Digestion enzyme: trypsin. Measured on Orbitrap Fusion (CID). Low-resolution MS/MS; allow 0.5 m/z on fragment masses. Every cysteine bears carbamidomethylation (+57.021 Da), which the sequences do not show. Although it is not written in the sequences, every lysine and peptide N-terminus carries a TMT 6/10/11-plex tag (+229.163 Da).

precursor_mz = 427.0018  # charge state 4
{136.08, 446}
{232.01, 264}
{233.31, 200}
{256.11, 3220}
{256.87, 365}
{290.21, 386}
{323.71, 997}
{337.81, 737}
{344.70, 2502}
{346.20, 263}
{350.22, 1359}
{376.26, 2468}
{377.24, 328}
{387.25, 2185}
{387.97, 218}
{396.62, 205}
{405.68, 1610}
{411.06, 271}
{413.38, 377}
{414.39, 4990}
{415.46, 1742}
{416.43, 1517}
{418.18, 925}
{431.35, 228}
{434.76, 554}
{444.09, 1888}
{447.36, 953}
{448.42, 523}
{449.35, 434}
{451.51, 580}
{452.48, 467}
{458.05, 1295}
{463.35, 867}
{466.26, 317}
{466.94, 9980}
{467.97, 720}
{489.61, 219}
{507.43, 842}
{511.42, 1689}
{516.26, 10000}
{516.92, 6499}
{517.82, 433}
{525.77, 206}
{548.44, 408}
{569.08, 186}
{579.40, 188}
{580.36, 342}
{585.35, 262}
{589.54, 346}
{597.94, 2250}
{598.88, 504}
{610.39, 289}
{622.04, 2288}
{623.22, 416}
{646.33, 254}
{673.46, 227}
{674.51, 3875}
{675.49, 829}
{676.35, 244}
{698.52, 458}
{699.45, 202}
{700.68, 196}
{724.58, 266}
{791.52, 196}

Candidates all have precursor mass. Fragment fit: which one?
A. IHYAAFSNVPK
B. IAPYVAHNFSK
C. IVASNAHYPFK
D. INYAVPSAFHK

B. Matched ions (b and y): 3 for A, 16 for B, 1 for C and 5 for D.

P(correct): 99%
Peak assignments:
ion	m/z
imm(Y)	136.08
y7+++	344.70
y1	376.26
y1 isotope	377.24
b5++	387.25
b2	414.39
b2 isotope	415.46
y6-H2O++	458.05
y2	463.35
y6++	466.94
y7-H2O++	507.43
b3	511.42
y7++	516.26
b8++	548.44
y8++	597.94
y3	610.39
b9++	622.04
b4	674.51
b4 isotope	675.49
y4	724.58